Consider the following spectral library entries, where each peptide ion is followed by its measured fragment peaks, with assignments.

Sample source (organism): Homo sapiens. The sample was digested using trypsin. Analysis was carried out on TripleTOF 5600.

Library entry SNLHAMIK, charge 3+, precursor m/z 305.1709
86.096|25% (immonium L/I), 129.101|22% (y1-18), 130.087|18% (y1-17), 136.075|28%, 147.112|22% (y1), 244.169|21%, 260.198|85% (y2), 269.824|21%,
293.163|18%, 299.173|29%, 299.495|39% (p-17^3+), 299.510|33%, 300.167|18% (y5^2+), 310.140|23%, 320.176|16%, 322.201|19%,
343.193|20%, 345.219|21%, 356.715|100% (y6^2+), 361.706|29%, 365.207|17%, 366.676|18%, 391.236|21% (y3), 393.233|23%,
396.714|21%, 397.216|25%, 400.736|16%, 405.222|66% (y7-17^2+), 413.736|66% (y7^2+), 430.695|38%, 430.710|88%, 452.265|19%,
457.277|25%, 462.265|36%, 462.278|48% (y4), 550.244|18%, 566.350|23%, 599.316|21%, 599.344|30% (y5), 619.248|22%
Reliability: 99%

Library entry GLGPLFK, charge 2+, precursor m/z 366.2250
86.097|12% (immonium L/I), 127.087|1% (int GP-28), 129.100|4% (y1-18), 143.116|37% (a2), 147.111|4% (y1), 155.079|5% (int GP), 171.111|13% (b2), 183.147|1%,
228.133|3% (b3), 240.173|2%, 250.160|2%, 268.161|8% (int LGP), 268.173|6%, 276.174|3%, 281.172|5% (y5^2+), 284.181|7%,
294.181|17% (y2), 337.723|3%, 357.220|4% (p-18^2+), 357.241|1%, 370.211|1%, 373.220|2%, 376.221|1%, 387.238|5%,
392.267|2%, 407.258|5% (y3), 407.284|2%, 415.235|7%, 420.254|3% (b5-18), 472.217|1%, 504.311|11% (y4), 504.341|5%,
526.313|2%, 543.321|3%, 543.338|3%, 559.579|2%, 561.324|58%, 561.347|100% (y5), 567.328|2% (b6-18), 674.414|1% (y6)
Reliability: 99%